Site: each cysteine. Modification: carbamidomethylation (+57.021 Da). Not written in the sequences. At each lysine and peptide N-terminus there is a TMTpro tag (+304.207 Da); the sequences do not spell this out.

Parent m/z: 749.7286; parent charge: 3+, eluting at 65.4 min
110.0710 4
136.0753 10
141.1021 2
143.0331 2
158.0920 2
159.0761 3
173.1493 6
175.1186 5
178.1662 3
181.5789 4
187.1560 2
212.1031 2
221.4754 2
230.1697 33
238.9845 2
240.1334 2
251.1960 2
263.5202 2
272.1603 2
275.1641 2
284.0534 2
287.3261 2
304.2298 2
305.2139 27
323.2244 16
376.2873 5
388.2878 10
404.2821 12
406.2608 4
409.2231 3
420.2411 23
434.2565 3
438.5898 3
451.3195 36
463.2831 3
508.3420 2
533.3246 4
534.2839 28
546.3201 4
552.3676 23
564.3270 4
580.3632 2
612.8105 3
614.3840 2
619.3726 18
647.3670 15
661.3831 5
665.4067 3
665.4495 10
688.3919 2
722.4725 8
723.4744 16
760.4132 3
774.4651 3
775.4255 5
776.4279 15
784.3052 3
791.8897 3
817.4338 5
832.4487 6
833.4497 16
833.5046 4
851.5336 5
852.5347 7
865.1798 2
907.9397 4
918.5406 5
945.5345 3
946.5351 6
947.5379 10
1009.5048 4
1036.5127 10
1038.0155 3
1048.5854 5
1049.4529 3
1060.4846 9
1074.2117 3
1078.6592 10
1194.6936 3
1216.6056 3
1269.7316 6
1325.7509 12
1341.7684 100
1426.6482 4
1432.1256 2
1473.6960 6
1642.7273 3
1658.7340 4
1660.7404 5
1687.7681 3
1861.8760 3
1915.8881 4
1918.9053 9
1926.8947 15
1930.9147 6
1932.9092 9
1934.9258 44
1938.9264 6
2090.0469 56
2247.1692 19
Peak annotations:
305.2139,cleaved tag
376.2873,a1
404.2821,b1
409.2231,y4^2
451.3195,y1
533.3246,b2
661.3831,b3
774.4651,b4
817.4338,y4
1216.6056,y8
1473.6960,y11
2247.1692,prec
Shortlist:
* VEQLGAEGNVEESQK, carrying a sodium ion in place of a proton (+21.982 Da) at an undetermined site | 40%
* another sequence or form | 60%
Measured neutral mass: 2246.164 Da

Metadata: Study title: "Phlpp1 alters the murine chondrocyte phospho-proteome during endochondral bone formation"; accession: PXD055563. The sample was sourced from Mus musculus. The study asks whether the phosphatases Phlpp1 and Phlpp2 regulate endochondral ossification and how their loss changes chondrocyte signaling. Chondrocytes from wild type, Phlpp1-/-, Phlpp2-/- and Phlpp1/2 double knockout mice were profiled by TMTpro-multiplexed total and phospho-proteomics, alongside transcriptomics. The sample: material: chondrocytes; extract: total protein (unenriched); fraction: 05. The protease here was trypsin. The measurements were made on Orbitrap Fusion Lumos.